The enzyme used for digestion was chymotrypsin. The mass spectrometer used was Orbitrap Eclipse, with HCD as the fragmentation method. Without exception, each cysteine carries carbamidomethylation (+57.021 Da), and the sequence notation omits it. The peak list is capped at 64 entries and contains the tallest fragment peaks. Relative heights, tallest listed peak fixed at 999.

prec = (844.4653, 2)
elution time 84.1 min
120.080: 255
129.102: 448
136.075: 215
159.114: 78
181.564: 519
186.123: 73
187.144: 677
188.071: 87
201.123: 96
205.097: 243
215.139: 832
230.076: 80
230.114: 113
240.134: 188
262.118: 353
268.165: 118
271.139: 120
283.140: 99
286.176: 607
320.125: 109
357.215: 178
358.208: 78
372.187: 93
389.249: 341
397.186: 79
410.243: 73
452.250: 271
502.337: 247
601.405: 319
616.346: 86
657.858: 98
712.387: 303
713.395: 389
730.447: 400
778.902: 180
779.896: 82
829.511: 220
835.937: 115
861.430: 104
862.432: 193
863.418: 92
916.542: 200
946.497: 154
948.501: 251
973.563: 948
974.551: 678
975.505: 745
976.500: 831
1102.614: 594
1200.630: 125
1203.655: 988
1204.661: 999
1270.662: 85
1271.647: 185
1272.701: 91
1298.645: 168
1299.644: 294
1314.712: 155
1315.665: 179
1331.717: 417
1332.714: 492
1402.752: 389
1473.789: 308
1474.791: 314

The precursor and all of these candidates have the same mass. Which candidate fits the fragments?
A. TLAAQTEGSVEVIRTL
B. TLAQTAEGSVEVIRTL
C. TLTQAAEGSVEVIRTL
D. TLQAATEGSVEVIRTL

TLAAQTEGSVEVIRTL (A).

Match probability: 99%
Fragment annotation: y11 iso1 at 1204.66, y11 at 1203.66, y9 at 973.56, b2 at 215.14, a2 at 187.14, b3 at 286.18, y10 at 1102.61, y12 iso1 at 1332.71, y12 at 1331.72, y6 at 730.45, y13 at 1402.75, y3 at 389.25, y5 at 601.41, y14 iso1 at 1474.79, y14 at 1473.79, y4 at 502.34, y7 at 829.51, y8 at 916.54, b4 at 357.22, int(AAQ) at 271.14, b3-H2O at 268.17, p-NH3++ at 835.94, int(QT) at 230.11, y12-NH3++ at 657.86, int(AAQT) at 372.19